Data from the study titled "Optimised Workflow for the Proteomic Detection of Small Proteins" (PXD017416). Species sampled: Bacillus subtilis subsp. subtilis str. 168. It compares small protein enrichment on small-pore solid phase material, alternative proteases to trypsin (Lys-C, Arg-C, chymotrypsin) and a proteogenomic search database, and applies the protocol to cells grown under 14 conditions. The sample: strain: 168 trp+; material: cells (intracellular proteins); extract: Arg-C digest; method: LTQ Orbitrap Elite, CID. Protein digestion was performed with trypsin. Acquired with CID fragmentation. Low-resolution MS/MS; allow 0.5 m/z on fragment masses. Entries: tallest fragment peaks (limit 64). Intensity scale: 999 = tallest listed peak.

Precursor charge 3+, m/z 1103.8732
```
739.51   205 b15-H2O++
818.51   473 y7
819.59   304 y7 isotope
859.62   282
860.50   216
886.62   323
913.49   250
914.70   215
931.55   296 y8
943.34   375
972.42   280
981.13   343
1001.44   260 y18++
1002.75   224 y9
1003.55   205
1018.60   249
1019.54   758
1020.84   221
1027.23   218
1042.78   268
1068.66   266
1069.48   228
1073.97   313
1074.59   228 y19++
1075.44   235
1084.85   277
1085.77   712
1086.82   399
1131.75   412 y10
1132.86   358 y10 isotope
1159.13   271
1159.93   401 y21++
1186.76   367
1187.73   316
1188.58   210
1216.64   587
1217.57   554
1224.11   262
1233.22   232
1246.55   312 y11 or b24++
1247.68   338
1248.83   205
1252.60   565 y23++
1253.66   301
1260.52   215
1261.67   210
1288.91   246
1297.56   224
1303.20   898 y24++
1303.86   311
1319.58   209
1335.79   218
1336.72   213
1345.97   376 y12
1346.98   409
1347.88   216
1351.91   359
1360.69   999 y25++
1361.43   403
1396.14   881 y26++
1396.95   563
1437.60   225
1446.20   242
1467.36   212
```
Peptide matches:
* FADNAADTADIGFDAQ(+0.98)LKVVDEAINQVSSQR - 65%
* FADNAADTADIGFDAQLKVVDEAINQVSSQR at M+1 - 5%
Observed mass: 3308.598 Da